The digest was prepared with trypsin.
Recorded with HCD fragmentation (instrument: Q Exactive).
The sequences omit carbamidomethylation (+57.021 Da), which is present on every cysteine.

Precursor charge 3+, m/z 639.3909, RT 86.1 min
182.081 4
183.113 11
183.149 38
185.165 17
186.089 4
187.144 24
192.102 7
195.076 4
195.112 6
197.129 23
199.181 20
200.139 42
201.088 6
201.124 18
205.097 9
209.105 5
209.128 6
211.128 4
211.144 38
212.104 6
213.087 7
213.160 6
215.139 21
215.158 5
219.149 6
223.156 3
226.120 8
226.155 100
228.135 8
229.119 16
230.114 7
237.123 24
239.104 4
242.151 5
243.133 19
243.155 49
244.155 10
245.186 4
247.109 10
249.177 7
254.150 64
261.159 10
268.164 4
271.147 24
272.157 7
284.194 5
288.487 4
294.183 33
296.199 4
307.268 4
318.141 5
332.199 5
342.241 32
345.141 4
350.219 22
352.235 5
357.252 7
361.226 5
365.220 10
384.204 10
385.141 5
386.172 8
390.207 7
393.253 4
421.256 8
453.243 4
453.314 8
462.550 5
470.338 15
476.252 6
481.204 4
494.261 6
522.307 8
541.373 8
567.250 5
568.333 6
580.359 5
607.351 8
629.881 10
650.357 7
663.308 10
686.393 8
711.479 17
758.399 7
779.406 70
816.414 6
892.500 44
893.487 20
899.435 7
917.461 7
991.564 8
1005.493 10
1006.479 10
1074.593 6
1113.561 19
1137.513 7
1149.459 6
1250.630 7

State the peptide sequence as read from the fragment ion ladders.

With m/z 639.3909 and charge 3+, the precursor has a neutral mass of 1915.151 Da.

The y-ion series, read from the C-terminus, with a start of 19.018 (water plus a proton):
y2 245.186: +226.168 = perhaps L/I + L/I
y3 342.241: +97.055 = P
y4 470.338: +128.097 = K
y5 541.373: +71.035 = A
y7 711.479: +170.106 = a gap that could be A + V, or G + L/I
Going from the last y ion to the whole peptide (MH+): 1204.68 = a gap of unknown composition

The b ladder begins at 1.007 (a proton) and is read from the N-terminus:
b2 213.160: +212.153 = a gap that could be L/I + V
b3 350.219: +137.059 = H
b4 421.256: +71.037 = A
b5 522.307: +101.051 = T
b6 650.357: +128.050 = Q
b7 779.406: +129.049 = E
b8 892.500: +113.094 = L/I
b9 991.564: +99.064 = V

From b 991.564, y 711.479 and the neutral mass: 214.12 = a gap that could be L/I + T

From these steps alone: [212.153 Da]HATQELV[214.12 Da][170.106 Da]AKP[226.168 Da]. Mass does not tell L from I, so L stands for either.

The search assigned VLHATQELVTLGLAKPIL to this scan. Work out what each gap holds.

212.153: VL, 212.152 by calculation
214.12: TL, 214.132 by calculation
170.106: GL, 170.106 by calculation
226.168: IL, 226.168 by calculation
Calculated mass 1915.151 Da; observed 1915.151 Da.

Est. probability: 99%
Marked peaks:
y2	245.19
y3	342.24
y4	470.34
y5	541.37
y7	711.48
b2	213.16
b3	350.22
b4	421.26
b4^2	211.13
b5	522.31
b6	650.36
b7	779.41
b7^2	390.21
b8	892.50
b9	991.56
y4-NH3	453.31
b10-H2O	1074.59
a2	185.17
internal GLA	242.15